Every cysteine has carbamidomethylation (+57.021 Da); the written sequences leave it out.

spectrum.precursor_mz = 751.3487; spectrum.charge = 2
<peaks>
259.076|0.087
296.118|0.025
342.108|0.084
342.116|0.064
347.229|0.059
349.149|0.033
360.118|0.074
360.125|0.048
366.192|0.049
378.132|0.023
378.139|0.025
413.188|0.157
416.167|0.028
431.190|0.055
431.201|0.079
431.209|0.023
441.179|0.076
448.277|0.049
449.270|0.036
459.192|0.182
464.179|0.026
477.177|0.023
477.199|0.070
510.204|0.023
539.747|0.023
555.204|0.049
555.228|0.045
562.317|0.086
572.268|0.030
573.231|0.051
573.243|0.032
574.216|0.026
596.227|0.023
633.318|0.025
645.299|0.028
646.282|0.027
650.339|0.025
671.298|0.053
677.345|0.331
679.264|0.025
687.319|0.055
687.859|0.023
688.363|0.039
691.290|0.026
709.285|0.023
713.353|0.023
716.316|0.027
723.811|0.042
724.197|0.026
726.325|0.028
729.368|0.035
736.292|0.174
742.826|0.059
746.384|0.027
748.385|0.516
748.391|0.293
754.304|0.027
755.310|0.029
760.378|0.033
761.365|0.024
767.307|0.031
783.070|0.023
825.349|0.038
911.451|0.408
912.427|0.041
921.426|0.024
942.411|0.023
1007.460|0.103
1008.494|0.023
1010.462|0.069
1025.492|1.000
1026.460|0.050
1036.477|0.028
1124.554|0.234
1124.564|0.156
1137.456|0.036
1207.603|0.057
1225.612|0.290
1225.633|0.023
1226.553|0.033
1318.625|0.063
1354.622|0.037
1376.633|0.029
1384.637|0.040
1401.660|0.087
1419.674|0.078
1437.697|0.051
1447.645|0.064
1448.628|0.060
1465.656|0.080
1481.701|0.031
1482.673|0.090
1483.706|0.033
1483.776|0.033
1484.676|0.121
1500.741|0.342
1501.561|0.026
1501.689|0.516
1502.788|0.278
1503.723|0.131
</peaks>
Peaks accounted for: 347.23: y3, 448.28: y4, 562.32: y5, 677.35: y6, 748.39: y7, 911.45: y8, 1025.49: y9, 1124.55: y10, 1225.61: y11, 378.13: b3, 477.20: b4, 754.30: b6, 825.35: b7, 1007.46: y9-18, 1207.60: y11-18, 1354.62: y12-18, 259.08: b2-18, 360.13: b3-18, 459.19: b4-18, 573.23: b5-18, 574.22: b5-17, 736.29: b6-18, 1137.46: b10-18, 742.83: precursor-17^2, 1501.69: precursor, 349.15: int(NYA), 464.18: int(NYAD)
ID: EM[Oxidation]TVNYADNTSLK (high)
Chemical formula: C62H100N16O25S | Calculated monoisotopic mass: 1500.6766 Da | Mass error: +4.1 ppm | Share of listed intensity explained: 53% | Cleavages seen: 9 of 12 | Source protein: Lipocalin-like domain-containing protein (D1632_09260, A0A3M7LE70) | Order taken from the database: E1-M2, S11-K13

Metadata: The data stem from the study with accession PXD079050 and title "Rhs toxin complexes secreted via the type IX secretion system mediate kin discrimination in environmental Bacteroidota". The sample was obtained from Chryseobacterium nematophagum. Proteins were proteolysed with trypsin. The experiment used timsTOF HT as its mass spectrometer.